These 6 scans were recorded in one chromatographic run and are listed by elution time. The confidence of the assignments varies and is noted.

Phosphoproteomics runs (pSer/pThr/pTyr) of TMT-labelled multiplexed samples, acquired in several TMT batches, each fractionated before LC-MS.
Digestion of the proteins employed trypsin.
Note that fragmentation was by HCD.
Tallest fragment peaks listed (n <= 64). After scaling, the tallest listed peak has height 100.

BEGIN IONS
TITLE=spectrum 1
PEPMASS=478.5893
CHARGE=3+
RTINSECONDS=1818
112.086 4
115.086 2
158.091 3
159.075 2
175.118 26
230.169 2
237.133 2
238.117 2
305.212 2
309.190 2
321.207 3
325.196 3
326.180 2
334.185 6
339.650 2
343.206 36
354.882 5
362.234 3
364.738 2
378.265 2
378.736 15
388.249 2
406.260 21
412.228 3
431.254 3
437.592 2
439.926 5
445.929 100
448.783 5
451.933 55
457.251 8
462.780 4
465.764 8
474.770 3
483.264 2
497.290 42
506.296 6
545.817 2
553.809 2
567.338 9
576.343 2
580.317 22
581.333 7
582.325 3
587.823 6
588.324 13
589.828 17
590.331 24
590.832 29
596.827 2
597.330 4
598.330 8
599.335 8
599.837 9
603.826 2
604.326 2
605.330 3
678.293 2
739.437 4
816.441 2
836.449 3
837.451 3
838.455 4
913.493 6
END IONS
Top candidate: [+304.2071]-TPPRPAS[+79.9663]PAR, 0.99
Intensity explained: 53%; Bond coverage: 5 of 9; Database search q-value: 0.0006
Assignments: 445.929: precursor-H3PO4^3; 497.290: b(7)-H3PO4^2; 343.206: y(3); 175.118: y(1); 580.317: y(6)-H3PO4; 406.260: b(1); 378.736: b(4)^2; 465.764: y(9)-H3PO4^2; 581.333: b(9)-H3PO4^2; 112.086: R-NH3 immonium; 739.437: b(4)-NH3; 462.780: b(6)^2; 158.091: y(1)-NH3; 325.196: y(3)-H2O; 412.228: y(4)-H3PO4; 545.817: b(8)-H3PO4^2; 326.180: y(3)-NH3; 678.293: y(6); 305.212: whole tag; 339.650: y(6)^2; 483.264: y(5)-H3PO4; 378.265: a(1)

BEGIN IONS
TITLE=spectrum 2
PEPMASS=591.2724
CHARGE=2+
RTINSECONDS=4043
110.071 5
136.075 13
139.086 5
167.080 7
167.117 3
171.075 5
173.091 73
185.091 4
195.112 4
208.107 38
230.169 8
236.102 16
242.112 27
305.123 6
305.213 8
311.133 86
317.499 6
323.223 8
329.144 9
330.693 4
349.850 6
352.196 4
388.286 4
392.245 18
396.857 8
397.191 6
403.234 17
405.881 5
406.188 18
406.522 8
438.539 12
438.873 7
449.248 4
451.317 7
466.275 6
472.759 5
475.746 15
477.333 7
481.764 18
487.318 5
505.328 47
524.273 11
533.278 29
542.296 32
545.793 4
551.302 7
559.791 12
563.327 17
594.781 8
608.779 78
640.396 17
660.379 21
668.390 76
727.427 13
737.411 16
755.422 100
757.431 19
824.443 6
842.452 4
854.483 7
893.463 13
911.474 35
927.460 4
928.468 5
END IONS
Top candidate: [+304.2071]-SLYSSS[+79.9663]PG, 0.99
Intensity explained: 43%; Bond coverage: 6 of 7; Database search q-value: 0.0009; Cleavage: one end was not made by the enzyme
Assignments: 755.422: b(4); 668.390: b(3); 173.091: y(2); 505.328: b(2); 911.474: b(6)-H3PO4; 242.112: y(3)-H3PO4; 392.245: b(1); 640.396: a(3); 737.411: b(4)-H2O; 136.075: Y immonium; 727.427: a(4); 329.144: y(4)-H3PO4; 305.213: whole tag; 477.333: a(2); 824.443: b(5)-H2O; 487.318: b(2)-H2O; 842.452: b(5)

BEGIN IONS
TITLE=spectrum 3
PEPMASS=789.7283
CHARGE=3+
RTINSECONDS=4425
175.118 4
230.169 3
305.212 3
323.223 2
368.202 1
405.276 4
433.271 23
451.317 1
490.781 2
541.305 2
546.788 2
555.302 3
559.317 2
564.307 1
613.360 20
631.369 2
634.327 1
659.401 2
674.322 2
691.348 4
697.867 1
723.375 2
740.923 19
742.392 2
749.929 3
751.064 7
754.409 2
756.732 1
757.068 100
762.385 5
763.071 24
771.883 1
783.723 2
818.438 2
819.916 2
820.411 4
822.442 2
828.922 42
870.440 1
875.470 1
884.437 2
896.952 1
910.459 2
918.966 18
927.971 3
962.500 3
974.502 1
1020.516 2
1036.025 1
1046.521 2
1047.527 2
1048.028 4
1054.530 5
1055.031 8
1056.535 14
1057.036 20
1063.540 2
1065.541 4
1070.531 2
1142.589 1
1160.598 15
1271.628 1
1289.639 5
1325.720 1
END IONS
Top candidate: [+304.2071]-QPT[+79.9663]PNREPTSLAGPSQFR, 0.95
Intensity explained: 66%; Bond coverage: 12 of 17; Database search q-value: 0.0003
Assignments: 757.068: precursor-H3PO4^3; 828.922: y(15)^2; 433.271: b(1); 613.360: b(3)-H3PO4; 918.966: y(17)-H3PO4^2; 1160.598: y(11); 1289.639: y(12); 762.385: y(7); 175.118: y(1); 691.348: y(6); 820.411: y(15)-NH3^2; 405.276: a(1); 555.302: b(7)-H3PO4^2; 962.500: y(9); 305.212: whole tag; 490.781: b(6)-H3PO4^2; 783.723: precursor-H2O^3; 1063.540: y(10); 1047.527: y(10)-NH3 M+1; 818.438: b(13)-H3PO4^2; 674.322: y(6)-NH3; 1046.521: y(10)-NH3; 819.916: y(15)-H2O^2; 754.409: b(11)-H3PO4^2; 723.375: y(13)^2; 634.327: y(5); 771.883: y(14)-NH3^2; 697.867: b(10)-H3PO4^2; 875.470: y(8); 368.202: internal PNR; 974.502: b(16)-H3PO4^2; 870.440: y(16)-H3PO4^2; 1142.589: y(11)-H2O; 1271.628: y(12)-H2O

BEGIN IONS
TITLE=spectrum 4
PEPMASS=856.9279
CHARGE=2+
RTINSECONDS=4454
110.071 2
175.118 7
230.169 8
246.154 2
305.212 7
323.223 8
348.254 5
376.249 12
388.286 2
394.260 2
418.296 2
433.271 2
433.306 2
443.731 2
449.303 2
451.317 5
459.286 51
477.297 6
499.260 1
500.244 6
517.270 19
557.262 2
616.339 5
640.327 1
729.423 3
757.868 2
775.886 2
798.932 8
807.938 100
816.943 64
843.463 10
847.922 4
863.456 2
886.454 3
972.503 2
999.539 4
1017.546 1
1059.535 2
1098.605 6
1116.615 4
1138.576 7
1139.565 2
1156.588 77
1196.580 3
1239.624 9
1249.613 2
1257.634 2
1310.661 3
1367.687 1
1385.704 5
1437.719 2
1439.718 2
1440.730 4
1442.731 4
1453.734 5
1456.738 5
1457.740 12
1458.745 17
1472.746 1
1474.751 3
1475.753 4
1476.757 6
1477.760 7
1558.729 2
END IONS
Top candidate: [+304.2071]-AT[+79.9663]PSENLVPSSAR, 0.99
Intensity explained: 62%; Bond coverage: 10 of 12; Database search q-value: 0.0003
Assignments: 807.938: precursor-H3PO4^2; 1156.588: y(11); 459.286: b(2)-H3PO4; 517.270: y(5); 376.249: b(1); 843.463: y(8); 1239.624: y(12)-H3PO4; 305.212: whole tag; 175.118: y(1); 1138.576: y(11)-H2O; 500.244: y(5)-NH3; 1098.605: b(8)-H3PO4; 348.254: a(1); 616.339: y(6); 847.922: precursor-H2O^2; 999.539: b(7)-H3PO4; 886.454: b(6)-H3PO4; 1196.580: b(8); 729.423: y(7); 972.503: y(9); 1139.565: y(11)-NH3; 557.262: b(2); 1059.535: y(10); 246.154: y(2); 499.260: y(5)-H2O; 640.327: internal PSENLV

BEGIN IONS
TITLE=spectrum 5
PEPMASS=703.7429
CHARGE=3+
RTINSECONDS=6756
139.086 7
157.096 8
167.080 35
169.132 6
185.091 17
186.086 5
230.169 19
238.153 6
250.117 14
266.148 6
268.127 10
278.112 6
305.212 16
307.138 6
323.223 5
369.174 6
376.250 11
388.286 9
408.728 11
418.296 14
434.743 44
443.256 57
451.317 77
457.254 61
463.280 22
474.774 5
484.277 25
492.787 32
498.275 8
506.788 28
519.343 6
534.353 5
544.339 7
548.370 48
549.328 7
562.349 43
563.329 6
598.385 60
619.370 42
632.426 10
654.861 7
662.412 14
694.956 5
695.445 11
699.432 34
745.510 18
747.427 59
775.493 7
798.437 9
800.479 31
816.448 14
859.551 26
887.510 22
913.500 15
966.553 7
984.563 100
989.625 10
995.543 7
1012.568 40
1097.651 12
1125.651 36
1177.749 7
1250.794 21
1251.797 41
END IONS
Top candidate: no peptide assigned

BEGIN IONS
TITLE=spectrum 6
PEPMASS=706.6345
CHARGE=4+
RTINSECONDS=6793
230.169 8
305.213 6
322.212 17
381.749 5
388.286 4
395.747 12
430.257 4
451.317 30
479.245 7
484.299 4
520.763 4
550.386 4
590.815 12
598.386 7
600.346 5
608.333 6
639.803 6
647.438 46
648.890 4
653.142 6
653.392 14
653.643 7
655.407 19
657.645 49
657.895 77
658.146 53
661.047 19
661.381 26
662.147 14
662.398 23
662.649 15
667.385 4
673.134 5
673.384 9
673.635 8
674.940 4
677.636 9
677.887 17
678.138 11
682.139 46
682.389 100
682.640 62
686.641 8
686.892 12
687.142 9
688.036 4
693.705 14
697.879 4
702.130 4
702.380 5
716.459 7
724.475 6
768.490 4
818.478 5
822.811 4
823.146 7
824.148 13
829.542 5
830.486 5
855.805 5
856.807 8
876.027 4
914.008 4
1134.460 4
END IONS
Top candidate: [+304.2071]-RIS[+79.9663]FSTSDVSK[+304.2071]LS[+79.9663]PVK[+304.2071], 0.95
Intensity explained: 41%; Bond coverage: 4 of 15
Assignments: 682.389: precursor-H3PO4^4 M+1; 682.640: precursor-H3PO4^4 M+2; 682.139: precursor-H3PO4^4; 647.438: y(3); 451.317: y(1); 322.212: b(3)-H3PO4^2; 395.747: b(4)-H3PO4^2; 590.815: b(8)-H3PO4^2; 479.245: b(5)-H2O^2; 716.459: y(4)-H3PO4; 305.213: whole tag; 724.475: y(8)-H3PO4^2; 639.803: b(8)^2; 829.542: y(5)-H3PO4; 702.380: precursor-NH3^4; 876.027: y(11)-H3PO4^2; 702.130: precursor-H2O^4; 550.386: y(2); 674.940: y(7)-H3PO4^2